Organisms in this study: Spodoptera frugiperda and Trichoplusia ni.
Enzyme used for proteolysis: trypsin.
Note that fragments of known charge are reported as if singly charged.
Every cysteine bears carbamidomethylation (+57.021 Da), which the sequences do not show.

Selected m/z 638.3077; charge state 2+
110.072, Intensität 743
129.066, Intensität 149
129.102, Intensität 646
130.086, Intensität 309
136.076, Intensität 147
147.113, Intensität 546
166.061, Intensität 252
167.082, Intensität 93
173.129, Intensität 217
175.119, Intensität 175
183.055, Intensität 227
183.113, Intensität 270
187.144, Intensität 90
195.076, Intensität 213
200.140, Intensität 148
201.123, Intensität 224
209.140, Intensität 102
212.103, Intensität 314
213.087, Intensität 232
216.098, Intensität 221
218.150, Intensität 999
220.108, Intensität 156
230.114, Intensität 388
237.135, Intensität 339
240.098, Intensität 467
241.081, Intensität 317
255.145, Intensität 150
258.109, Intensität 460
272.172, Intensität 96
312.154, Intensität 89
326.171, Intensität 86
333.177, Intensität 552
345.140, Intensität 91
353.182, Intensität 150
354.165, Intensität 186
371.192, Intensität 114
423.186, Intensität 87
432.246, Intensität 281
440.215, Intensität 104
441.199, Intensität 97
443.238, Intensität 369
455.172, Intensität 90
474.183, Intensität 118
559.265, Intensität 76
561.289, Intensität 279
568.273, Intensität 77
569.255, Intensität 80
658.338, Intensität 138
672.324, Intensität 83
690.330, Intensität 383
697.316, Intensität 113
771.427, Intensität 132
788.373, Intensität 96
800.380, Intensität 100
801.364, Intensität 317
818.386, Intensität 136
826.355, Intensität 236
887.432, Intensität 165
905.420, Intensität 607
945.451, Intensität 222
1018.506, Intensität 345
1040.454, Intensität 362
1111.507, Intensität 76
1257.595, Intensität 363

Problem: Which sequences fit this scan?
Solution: QELSQEEVDAK, 0.99

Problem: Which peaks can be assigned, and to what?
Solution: 129.102 [y1-H2O], 130.086 [y1-NH3], 147.113 [y1], 200.140 [y2-H2O], 201.123 [y2-NH3], 216.098 [internal-SQ], 218.150 [y2], 230.114 [a2], 240.098 [b2-H2O], 241.081 [b2-NH3], 258.109 [b2], 333.177 [y3], 345.140 [internal-SQE], 353.182 [b3-H2O], 354.165 [b3-NH3], 371.192 [b3], 432.246 [y4], 440.215 [b4-H2O], 441.199 [b4-NH3], 474.183 [internal-SQEE], 561.289 [y5], 568.273 [b5-H2O], 569.255 [b5-NH3], 672.324 [y6-H2O], 690.330 [y6], 697.316 [b6-H2O], 800.380 [y7-H2O], 801.364 [y7-NH3], 818.386 [y7], 826.355 [b7-H2O], 905.420 [y8], 1018.506 [y9], 1040.454 [b9-H2O]